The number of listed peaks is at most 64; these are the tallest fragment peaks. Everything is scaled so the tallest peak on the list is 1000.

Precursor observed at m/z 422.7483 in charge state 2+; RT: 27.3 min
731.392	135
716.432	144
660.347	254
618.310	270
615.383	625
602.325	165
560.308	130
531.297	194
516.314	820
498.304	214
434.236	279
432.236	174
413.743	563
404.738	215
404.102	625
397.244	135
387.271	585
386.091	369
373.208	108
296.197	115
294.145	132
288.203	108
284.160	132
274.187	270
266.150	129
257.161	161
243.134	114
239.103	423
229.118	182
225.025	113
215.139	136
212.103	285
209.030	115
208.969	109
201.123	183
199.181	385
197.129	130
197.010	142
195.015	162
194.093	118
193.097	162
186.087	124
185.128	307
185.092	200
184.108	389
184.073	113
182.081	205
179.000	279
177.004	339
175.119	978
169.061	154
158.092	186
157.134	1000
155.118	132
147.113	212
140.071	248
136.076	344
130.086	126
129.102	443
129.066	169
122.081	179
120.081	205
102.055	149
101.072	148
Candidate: QTVELVR
Confidence: very high, 99%
Not ruled out: none found
Mods: none; Formula: C36H65N11O12; Theoretical neutral mass: 843.4814 Da; Error: +0.7 ppm; Bond coverage: 6 of 6; Neutral mass: 843.482 Da; Order taken from the database: none
Peaks accounted for:
mz,ion
101.072,a1
102.055,imm E
158.092,y1-NH3
175.119,y1
212.103,b2-H2O
257.161,y2-NH3
274.187,y2
387.271,y3
413.743,parent-H2O^2
498.304,y4-H2O
516.314,y4
615.383,y5
716.432,y6

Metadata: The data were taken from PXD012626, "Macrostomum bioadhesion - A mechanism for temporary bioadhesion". Material from Macrostomum lignano was analysed. Footprint, tail tissue or PNA pull-down proteins reduced (DTT), alkylated (iodoacetamide), digested with trypsin, chymotrypsin, V8, LysC or LysN, ZipTip C18 cleanup; nano-HPLC C18 column coupled to Q Exactive. The protease used was trypsin. Fragment spectra were generated by HCD and measured on Q Exactive.